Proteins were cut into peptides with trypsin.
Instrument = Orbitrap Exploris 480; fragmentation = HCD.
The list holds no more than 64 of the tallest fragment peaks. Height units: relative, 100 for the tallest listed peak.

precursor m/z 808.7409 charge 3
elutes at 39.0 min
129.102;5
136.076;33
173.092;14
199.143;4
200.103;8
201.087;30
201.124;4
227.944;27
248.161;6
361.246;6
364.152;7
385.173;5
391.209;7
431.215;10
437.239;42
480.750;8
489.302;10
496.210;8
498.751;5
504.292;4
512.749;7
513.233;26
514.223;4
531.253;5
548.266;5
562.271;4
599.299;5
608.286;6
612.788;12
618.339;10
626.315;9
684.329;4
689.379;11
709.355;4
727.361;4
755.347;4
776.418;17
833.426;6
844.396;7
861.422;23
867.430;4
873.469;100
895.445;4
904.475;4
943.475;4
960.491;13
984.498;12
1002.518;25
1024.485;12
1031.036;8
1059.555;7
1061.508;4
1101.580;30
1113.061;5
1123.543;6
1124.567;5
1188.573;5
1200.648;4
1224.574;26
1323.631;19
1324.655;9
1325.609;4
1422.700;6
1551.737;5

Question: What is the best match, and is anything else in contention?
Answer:
* AQ(+0.98)YPGVHINNEVVEPSAEQITK (confidence 95%)

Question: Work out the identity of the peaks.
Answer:
m/z 129.102: y1-H2O
m/z 136.076: imm Y
m/z 173.092: a2
m/z 199.143: int. VV
m/z 201.087: b2
m/z 248.161: y2
m/z 361.246: y3
m/z 364.152: b3
m/z 385.173: int. EPSA
m/z 391.209: int. PGVH
m/z 437.239: y8++
m/z 489.302: y4
m/z 504.292: int. PGVHI
m/z 513.233: int. PSAEQ
m/z 548.266: b10++
m/z 612.788: b11++
m/z 618.339: y5
m/z 626.315: int. PSAEQI
m/z 689.379: y6
m/z 776.418: y7
m/z 867.430: b8
m/z 873.469: y8
m/z 895.445: y16-H2O++
m/z 904.475: y16++
m/z 984.498: y9-H2O
m/z 1002.518: y9
m/z 1031.036: y19++
m/z 1101.580: y10
m/z 1200.648: y11
m/z 1224.574: b11
m/z 1323.631: b12
m/z 1422.700: b13
m/z 1551.737: b14